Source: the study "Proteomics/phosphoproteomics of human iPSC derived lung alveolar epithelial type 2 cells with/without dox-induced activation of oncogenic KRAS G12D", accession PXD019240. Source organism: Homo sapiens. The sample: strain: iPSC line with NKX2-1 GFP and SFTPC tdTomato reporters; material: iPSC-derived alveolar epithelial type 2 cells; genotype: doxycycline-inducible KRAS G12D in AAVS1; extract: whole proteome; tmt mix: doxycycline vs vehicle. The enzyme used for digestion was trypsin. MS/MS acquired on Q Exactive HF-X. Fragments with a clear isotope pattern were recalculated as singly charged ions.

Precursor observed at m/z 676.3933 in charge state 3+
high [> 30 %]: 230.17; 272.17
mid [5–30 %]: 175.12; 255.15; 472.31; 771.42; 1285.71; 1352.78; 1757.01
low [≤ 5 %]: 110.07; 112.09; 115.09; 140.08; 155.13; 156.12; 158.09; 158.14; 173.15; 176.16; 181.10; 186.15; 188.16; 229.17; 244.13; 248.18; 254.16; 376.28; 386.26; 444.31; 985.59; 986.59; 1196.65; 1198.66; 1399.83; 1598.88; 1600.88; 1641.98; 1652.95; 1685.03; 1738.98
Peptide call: NK(tmt)PSDLGTK(tmt)LQDPR (confidence 90%)
Modifications: a TMT 6/10/11-plex tag on K2 and a TMT 6/10/11-plex tag on K9; Chemical formula: C82[13C]8H153N23[15N]2O27; Theoretical neutral mass: 2026.1577 Da; Precursor mass error: +0.2 ppm; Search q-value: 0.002; From protein: Stress-induced-phosphoprotein 1 (STIP1, P31948); Organism: Homo sapiens; Precursor neutral mass: 2026.158 Da
Fragment matches: 112.09 immonium R-NH3 | 158.09 y1-NH3 | 175.12 y1 | 230.17 intact tag | 254.16 y2-H2O | 255.15 y2-NH3 | 272.17 y2 | 444.31 a2 | 472.31 b2 | 771.42 b5 | 1399.83 b9 | 1738.98 b12-NH3